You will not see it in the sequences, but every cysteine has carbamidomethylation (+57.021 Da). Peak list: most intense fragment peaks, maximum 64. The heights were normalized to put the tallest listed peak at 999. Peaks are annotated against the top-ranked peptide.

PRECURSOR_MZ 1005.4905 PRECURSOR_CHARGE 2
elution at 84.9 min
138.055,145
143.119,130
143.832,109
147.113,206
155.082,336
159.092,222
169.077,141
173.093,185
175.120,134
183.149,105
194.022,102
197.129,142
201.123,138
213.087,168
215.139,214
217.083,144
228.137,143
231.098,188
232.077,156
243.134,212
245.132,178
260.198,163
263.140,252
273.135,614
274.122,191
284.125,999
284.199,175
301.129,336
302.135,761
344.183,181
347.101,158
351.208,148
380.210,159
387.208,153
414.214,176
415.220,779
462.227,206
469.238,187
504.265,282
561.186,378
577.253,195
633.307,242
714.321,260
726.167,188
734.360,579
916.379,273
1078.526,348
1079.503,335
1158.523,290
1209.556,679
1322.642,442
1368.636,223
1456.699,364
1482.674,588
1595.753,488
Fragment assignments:
147.113  y1
155.082  b2-H2O
173.093  b2
201.123  int. VT
213.087  int. TE-H2O
215.139  int. EI-CO
231.098  int. TE
243.134  int. EI
245.132  int. LM
260.198  y2
274.122  int. LC
284.125  b3-H2O
302.135  b3
344.183  int. TEI
387.208  int. ILC
415.220  b4
504.265  y4
633.307  y5
734.360  y6
1078.526  y9
1209.556  y10
1322.642  y11
1482.674  y12
1595.753  y13
Leading candidate: ATEILCLMNMVTEDELK
Conf.: confident
Modified residues: only the fixed ones
Formula: C84H144N20O30S3
Calculated mass: 2008.9519 Da
Intensity explained: 57%
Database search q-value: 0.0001
Measured neutral mass: 2008.966 Da
Order not shown by the fragments: A1-T2, N9-V11, D14-E15

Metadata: For digestion, trypsin was used. Fragmented using HCD.